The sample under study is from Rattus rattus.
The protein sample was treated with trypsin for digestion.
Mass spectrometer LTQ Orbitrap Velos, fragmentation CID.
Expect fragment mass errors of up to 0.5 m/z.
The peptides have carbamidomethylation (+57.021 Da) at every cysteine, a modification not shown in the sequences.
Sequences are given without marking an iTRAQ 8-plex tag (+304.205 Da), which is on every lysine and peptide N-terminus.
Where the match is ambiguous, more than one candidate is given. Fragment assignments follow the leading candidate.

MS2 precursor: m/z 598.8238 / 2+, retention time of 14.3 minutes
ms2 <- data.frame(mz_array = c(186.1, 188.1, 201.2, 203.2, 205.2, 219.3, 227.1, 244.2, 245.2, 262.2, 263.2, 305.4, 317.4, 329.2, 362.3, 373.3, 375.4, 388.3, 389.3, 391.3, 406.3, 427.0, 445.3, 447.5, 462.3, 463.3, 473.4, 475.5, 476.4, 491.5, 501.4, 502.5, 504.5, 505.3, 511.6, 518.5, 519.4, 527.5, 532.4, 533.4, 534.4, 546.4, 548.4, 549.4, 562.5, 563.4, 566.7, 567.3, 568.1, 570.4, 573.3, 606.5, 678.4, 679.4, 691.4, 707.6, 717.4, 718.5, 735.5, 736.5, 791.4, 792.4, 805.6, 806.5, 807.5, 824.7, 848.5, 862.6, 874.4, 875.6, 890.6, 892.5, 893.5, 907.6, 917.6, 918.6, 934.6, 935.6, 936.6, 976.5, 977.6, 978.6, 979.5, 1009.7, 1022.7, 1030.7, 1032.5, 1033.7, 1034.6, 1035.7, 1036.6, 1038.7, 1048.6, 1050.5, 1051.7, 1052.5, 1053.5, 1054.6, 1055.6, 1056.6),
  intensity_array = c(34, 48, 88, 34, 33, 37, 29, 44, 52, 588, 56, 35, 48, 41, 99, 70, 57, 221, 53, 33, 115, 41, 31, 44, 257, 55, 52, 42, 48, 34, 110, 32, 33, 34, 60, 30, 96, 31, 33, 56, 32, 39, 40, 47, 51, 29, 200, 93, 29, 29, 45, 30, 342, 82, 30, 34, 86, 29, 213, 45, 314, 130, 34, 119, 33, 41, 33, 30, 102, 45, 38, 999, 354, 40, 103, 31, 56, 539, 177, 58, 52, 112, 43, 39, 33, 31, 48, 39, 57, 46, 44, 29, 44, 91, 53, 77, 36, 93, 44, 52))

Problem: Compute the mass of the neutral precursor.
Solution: Taking the proton mass 1.00728 off the m/z and then multiplying by 2 gives 1195.633 Da.

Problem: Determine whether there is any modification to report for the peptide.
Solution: None to report.

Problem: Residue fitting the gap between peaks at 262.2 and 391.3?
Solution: The interval measures 129.1 and matches glutamate (E), residue mass 129.0.

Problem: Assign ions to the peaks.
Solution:
244.2 → y2-H2O
262.2 → y2
391.3 → y3
406.3 → b1
462.3 → y4
463.3 → y4 iso1
491.5 → a2
501.4 → b2-H2O
502.5 → b2-H2O iso1
519.4 → b2
573.3 → y5-H2O
678.4 → y6
679.4 → y6 iso1
735.5 → b4
736.5 → b4 iso1
791.4 → y7
792.4 → y7 iso1
806.5 → b5
807.5 → b5 iso1
917.6 → b6-H2O
918.6 → b6-H2O iso1
935.6 → b6
936.6 → b6 iso1
1022.7 → b7

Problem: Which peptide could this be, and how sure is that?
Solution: {"TISEAESR": 0.99}

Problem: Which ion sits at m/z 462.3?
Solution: m/z 462.3 is y4: the last 4 residues (AESR), charge 1+.

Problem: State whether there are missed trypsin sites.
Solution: No site was missed.

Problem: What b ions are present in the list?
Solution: b1, b2, b4, b5, b6 and b7.

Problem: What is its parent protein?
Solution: Golgi apparatus membrane protein TVP23 homolog (Tvp23b, A6HFC9, Rattus norvegicus), residues 118 to 125; number of other genes with the same peptide: 1.